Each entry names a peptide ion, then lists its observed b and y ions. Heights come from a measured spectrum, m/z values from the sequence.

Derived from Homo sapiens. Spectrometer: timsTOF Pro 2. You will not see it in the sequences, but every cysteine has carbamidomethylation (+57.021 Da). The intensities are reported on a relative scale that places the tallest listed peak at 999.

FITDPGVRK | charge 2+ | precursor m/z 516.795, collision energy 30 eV
```text
261.1598 176 b2;
303.2139 562 y2;
459.3038 319 y4;
477.2344 319 b4;
556.3566 999 y5;
671.3835 84 y6;
730.3770 84 b7;
772.4312 613 y7;
885.5153 92 y8;
886.4781 84 b8
```

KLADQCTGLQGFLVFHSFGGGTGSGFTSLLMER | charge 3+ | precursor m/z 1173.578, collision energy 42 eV
```text
313.2234 424 b3;
428.2504 575 b4;
556.3090 424 b5;
661.3702 657 y5;
994.4702 452 y19^2;
1100.5464 999 y21^2;
1115.5514 657 b10;
1172.5729 671 b11;
1351.6735 164 y26^2;
1432.7253 150 b13;
1469.7053 315 y15;
1603.7554 164 y30^2;
1616.7737 287 y16;
1678.8622 192 b15
```

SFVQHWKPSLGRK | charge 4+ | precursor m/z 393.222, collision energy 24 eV
```text
393.2532 190 y7^2;
560.3515 999 y5;
657.4042 740 y6;
785.4992 207 y7;
971.5785 465 y8
```

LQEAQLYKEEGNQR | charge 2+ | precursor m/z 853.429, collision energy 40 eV
```text
242.1499 931 b2;
371.1925 475 b3;
442.2296 999 b4;
474.2419 902 y4;
570.2882 427 b5;
603.2845 640 y5;
683.3723 97 b6;
732.3271 524 y6;
846.4356 340 b7;
860.4221 611 y7;
1023.4854 388 y8;
1103.5731 242 b9;
1136.5695 242 y9;
1232.6157 271 b10;
1264.6281 271 y10;
1335.6652 873 y11;
1464.7078 194 y12
```

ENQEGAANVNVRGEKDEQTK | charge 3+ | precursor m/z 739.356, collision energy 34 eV
```text
372.1514 427 b3;
505.2617 943 y4;
545.7780 281 y9^2;
652.3337 618 y11^2;
701.8679 505 y12^2;
748.3835 236 y6;
794.4079 112 y14^2;
829.9265 157 y15^2;
858.4372 517 y16^2;
922.9585 999 y17^2
```

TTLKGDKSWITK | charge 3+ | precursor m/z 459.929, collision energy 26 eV
```text
316.1867 154 b3;
361.2445 599 y3;
372.7162 584 b7^2;
467.7533 661 y8^2;
509.2718 722 b9^2;
531.8007 999 y9^2;
547.3239 400 y4;
588.3428 446 y10^2;
616.3301 799 b6;
616.3377 599 b11^2;
634.3559 922 y5;
638.8666 830 y11^2;
744.4250 369 b7;
762.4509 400 y6;
831.4570 169 b8;
934.4993 446 y8;
1062.5942 369 y9
```

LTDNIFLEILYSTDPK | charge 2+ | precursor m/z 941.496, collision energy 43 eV
```text
244.1656 549 y2;
330.1660 433 b3;
359.1925 982 y3;
444.2089 866 b4;
547.2722 782 y5;
557.2930 999 b5;
704.3614 533 b6;
710.3356 516 y6;
817.4454 166 b7;
823.4196 866 y7;
936.5037 533 y8;
1065.5463 566 y9;
1172.6561 166 b10;
1178.6304 749 y10;
1325.6987 949 y11;
1335.7195 416 b11;
1438.7828 250 y12;
1552.8257 183 y13;
1667.8527 749 y14
```

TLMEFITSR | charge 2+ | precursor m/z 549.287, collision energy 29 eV
```text
346.1795 130 b3;
363.1987 236 y3;
475.2221 443 b4;
476.2827 266 y4;
622.2905 59 b5;
623.3511 899 y5;
735.3746 296 b6;
752.3937 999 y6;
883.4342 798 y7
```

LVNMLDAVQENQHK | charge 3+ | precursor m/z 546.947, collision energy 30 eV
```text
412.2303 183 y3;
526.2732 166 y4;
534.7571 899 y9^2;
655.3158 433 y5;
783.3744 999 y6;
882.4428 450 y7;
953.4799 682 y8;
1068.5068 166 y9;
1181.5909 350 y10;
1312.6315 516 y11
```

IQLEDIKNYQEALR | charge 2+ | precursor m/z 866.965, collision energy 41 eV
```text
484.2766 547 b4;
599.3035 659 b5;
712.3876 999 b6;
779.4046 452 y6;
893.4476 264 y7;
1021.5425 452 y8;
1249.6536 434 y10;
1378.6962 189 y11;
1491.7802 189 y12
```

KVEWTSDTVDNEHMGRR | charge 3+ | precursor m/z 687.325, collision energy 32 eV
```text
357.2133 342 b3;
450.2169 860 y7^2;
507.7303 897 y8^2;
543.2925 731 b4;
557.2645 490 y9^2;
607.7884 518 y10^2;
656.3409 102 y5;
665.3019 749 y11^2;
708.8179 694 y12^2;
759.3417 712 y13^2;
846.3992 102 b7;
852.3813 731 y14^2;
899.4265 379 y7;
916.9026 999 y15^2;
966.4369 111 y16^2;
1113.5219 481 y9;
1161.5422 92 b10
```

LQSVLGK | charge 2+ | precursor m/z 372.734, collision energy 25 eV
```text
204.1343 679 y2;
317.2183 938 y3;
329.1819 247 b3;
416.2867 789 y4;
503.3188 999 y5;
631.3774 801 y6
```

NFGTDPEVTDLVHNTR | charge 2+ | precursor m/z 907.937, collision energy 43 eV
```text
262.1186 437 b2;
390.2096 475 y3;
420.1878 412 b4;
527.2685 999 y4;
535.2147 662 b5;
626.3369 724 y5;
739.4210 524 y6;
854.4479 624 y7;
955.4955 712 y8;
1054.5640 462 y9;
1189.5371 699 b11;
1280.6593 187 y11;
1288.6056 125 b12;
1553.7554 325 y14
```